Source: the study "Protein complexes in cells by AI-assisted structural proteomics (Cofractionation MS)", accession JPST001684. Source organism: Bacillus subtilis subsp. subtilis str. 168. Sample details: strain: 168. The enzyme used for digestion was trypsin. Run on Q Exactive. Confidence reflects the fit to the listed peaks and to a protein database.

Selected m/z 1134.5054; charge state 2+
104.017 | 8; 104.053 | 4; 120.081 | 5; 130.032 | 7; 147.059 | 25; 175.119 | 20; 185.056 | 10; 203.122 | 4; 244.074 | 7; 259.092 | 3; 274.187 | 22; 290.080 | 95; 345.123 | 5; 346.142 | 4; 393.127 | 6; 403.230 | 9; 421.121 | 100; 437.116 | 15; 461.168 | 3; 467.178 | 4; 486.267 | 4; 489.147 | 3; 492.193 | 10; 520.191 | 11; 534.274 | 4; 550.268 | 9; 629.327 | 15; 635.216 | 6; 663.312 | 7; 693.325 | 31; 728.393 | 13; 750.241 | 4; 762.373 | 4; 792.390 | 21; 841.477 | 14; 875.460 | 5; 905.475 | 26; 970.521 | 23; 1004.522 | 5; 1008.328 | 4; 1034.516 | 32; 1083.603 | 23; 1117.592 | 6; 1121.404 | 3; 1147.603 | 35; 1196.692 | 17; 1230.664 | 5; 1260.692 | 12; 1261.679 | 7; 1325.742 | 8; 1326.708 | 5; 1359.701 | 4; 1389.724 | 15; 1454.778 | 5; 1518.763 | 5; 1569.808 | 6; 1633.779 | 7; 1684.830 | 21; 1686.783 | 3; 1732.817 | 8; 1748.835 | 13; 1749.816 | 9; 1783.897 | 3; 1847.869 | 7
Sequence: C[+71.0371]DMVDDEELLELVE[+14.0157]M[+15.9949]EVR
Confidence: toss-up
Labelled peaks: 175.119 is y1, 274.187 is y2, 403.230 is y3, 550.268 is y4, 693.325 is y5, 792.390 is y6, 905.475 is y7, 1034.516 is y8, 1147.603 is y9, 1260.692 is y10, 1389.724 is y11, 1518.763 is y12, 1633.779 is y13, 1748.835 is y14, 1847.869 is y15, 290.080 is b2, 421.121 is b3, 520.191 is b4, 635.216 is b5, 750.241 is b6, 1008.328 is b8, 1121.404 is b9, 486.267 is y4-CH4SO, 629.327 is y5-CH4SO, 728.393 is y6-CH4SO, 841.477 is y7-CH4SO, 970.521 is y8-CH4SO, 1083.603 is y9-CH4SO, 1196.692 is y10-CH4SO, 1454.778 is y12-CH4SO, 1569.808 is y13-CH4SO, 1684.830 is y14-CH4SO, 1783.897 is y15-CH4SO, 147.059 is a1, 393.127 is a3, 492.193 is a4, 259.092 is internal EE, 346.142 is internal DMV, 461.168 is internal DMVD, 489.147 is internal DDEE, 104.053 is imm(M)